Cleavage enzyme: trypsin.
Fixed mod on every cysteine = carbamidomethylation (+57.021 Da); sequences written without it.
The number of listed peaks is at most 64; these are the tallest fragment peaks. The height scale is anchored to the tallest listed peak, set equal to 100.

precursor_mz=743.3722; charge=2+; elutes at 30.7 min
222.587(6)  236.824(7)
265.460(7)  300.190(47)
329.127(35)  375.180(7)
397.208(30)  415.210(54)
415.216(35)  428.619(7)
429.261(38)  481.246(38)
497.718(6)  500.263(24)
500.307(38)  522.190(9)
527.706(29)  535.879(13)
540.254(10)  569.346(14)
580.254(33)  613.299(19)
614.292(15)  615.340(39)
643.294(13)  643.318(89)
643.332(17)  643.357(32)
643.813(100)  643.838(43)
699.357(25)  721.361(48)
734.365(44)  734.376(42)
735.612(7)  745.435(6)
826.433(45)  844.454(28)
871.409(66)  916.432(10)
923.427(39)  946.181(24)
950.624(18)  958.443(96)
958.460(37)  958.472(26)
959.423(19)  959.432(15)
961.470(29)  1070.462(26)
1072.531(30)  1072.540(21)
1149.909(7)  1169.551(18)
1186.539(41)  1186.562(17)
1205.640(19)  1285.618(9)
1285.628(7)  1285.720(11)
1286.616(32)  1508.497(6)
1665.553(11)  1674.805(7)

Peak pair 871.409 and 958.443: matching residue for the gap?
The gap comes to 87.034. The residue that fits is serine (S), residue mass 87.032.

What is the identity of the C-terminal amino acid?
Arginine, i.e. R.

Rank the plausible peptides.
TVVDLSEVY[+79.9663]KPR
Match confidence: near certain, 99%
Other possibilities: none found

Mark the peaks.
300.190 b3
397.208 b4-H2O
415.216 b4
615.340 b6
643.294 y4
643.318 y10++
734.365 parent-H2O++
871.409 y6
958.443 y7
1186.539 y9
1285.618 y10

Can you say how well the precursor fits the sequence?
The theoretical m/z is 743.3711, which gives an error of +1.5 ppm.

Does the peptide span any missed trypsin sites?
None.

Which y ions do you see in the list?
y4, y6, y7, y9 and y10.